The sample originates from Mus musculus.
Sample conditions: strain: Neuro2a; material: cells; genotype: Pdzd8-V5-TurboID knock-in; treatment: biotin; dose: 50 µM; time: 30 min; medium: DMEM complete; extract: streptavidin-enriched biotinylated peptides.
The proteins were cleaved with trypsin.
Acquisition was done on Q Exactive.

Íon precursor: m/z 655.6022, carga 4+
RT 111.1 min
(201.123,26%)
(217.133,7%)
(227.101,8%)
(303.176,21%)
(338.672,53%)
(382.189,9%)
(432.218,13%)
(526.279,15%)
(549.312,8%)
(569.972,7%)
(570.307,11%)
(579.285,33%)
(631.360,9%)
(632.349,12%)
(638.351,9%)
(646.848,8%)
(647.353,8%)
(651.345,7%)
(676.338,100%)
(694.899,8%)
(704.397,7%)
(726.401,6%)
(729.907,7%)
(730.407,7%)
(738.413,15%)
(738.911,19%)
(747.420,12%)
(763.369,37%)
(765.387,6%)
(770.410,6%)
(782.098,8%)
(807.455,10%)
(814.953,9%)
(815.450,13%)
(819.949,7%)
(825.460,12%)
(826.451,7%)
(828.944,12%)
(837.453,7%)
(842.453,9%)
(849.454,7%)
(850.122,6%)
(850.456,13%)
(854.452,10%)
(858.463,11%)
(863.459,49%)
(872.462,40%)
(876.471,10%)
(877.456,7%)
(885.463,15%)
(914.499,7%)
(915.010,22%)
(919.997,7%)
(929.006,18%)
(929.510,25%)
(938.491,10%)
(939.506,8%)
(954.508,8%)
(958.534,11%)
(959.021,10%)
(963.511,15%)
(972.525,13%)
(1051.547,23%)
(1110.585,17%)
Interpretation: EFGNLARIRHVISYSLSPFEQR (0.90)
PTMs: none; Monoisotopic mass: 2618.3718 Da; Precursor mass error: +3.0 ppm; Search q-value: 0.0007; Protein match: Cytochrome b-c1 complex subunit 8 (Uqcrq, Q9CQ69); Precursor neutral mass: 2618.380 Da; Order taken from the database: E1-V11, I12-S13, Q21-R22
Fragment annotation: [(201.123, "int(IS)"), (303.176, "y2"), (338.672, "y5++"), (382.189, "y6++"), (432.218, "y3"), (579.285, "y4"), (638.351, "b11-H2O++"), (647.353, "b11++"), (651.345, "prec-NH3++++"), (676.338, "y5"), (694.899, "b12-H2O++"), (738.413, "b13-H2O++"), (738.911, "b13-H2O++ 13C"), (747.420, "b13++"), (763.369, "y6"), (819.949, "b14-H2O++"), (828.944, "b14++"), (863.459, "b15-H2O++"), (872.462, "b15++"), (919.997, "b16-H2O++"), (929.006, "b16++"), (929.510, "b16++ 13C"), (963.511, "b17-H2O++"), (972.525, "b17++")]